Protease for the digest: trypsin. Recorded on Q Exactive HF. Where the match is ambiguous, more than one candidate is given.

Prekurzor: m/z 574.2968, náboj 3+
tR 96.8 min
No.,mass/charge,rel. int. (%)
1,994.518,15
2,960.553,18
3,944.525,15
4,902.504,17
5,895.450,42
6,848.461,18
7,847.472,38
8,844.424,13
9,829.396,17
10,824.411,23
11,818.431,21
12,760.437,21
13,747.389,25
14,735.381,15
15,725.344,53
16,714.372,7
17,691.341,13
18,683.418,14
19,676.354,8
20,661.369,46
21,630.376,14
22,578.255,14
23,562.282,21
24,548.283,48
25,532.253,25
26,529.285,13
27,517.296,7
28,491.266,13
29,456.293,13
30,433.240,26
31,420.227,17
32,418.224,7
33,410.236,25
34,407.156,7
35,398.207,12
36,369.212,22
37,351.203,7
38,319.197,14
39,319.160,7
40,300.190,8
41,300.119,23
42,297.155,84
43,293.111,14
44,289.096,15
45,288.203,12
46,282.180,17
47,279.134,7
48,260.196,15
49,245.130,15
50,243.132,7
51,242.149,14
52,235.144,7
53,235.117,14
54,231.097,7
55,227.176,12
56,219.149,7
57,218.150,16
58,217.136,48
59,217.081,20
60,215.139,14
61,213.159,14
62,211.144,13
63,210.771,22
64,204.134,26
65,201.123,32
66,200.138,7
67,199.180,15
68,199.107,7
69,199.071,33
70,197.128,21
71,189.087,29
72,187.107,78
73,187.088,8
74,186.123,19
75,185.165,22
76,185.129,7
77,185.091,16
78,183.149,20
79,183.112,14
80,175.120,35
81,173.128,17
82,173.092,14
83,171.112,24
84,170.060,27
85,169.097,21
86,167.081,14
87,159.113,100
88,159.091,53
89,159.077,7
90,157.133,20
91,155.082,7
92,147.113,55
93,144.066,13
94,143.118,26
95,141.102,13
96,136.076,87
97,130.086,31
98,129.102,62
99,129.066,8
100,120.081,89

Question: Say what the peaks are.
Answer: y1 +K at 147.11, y2 +A at 218.15, y3 +T at 319.20, y4 +N at 433.24, y5 +E at 562.28, y6 +Y at 725.34, y7 +V at 824.41, y8 +A at 895.45, y9 +V at 994.52, b2 +DT at 217.08, y1-H2O at 129.10, y1-NH3 at 130.09, y2-H2O at 200.14, y2-NH3 at 201.12, b2-H2O at 199.07, b3-H2O at 300.12, a2 at 189.09, internal-PAQ at 297.16, internal-YEN at 407.16, internal-PAQI at 410.24, Imm-Y at 136.08

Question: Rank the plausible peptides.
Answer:
1. DTTPAQIVAVYENTAK (confidence 99%)

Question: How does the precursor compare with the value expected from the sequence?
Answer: Referenced to the computed m/z of 574.2966, the error is +0.4 ppm.

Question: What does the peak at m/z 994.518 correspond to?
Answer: Peak at m/z 994.518, assigned y9: the last 9 residues (VAVYENTAK), charge 1+.